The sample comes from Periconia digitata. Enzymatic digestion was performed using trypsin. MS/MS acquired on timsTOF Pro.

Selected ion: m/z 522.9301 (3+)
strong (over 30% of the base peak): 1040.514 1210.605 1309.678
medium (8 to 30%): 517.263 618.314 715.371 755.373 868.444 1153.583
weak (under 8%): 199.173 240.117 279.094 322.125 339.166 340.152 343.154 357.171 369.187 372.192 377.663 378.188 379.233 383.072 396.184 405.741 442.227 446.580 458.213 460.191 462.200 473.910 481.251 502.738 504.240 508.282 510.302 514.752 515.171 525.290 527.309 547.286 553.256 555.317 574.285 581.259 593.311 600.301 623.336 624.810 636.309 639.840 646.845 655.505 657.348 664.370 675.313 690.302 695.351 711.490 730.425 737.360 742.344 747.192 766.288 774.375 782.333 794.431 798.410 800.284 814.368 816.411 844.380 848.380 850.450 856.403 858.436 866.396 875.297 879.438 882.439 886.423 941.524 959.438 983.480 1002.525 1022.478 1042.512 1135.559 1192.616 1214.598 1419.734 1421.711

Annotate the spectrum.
{"517.263": "y4+", "618.314": "y5+ +T", "755.373": "y6+ +H", "378.188": "y6++", "868.444": "y7+ +I", "983.480": "y8+ +D", "1040.514": "y9+ +G", "1153.583": "y10+ +L", "1210.605": "y11+ +G", "1309.678": "y12+ +V", "357.171": "b3+ +EQV", "600.301": "y5-H2O+", "737.360": "y6-H2O+", "369.187": "y6-H2O++", "850.450": "y7-H2O+", "1022.478": "y9-H2O+", "1135.559": "y10-H2O+", "1192.616": "y11-H2O+", "1419.734": "y13-H2O+", "339.166": "b3-H2O+", "340.152": "b3-NH3+", "396.184": "b4-H2O+"}

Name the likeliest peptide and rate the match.
1. EQVGLGDIHTVNER - 0.99

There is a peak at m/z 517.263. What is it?
What appears at m/z 517.263 is y4+, namely the last 4 residues (VNER), charge 1+.

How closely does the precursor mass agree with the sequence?
From the calculated m/z, 522.9339, an error of -7.2 ppm follows.

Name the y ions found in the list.
y4, y5, y6, y7, y8, y9, y10, y11 and y12.

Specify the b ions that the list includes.
b3.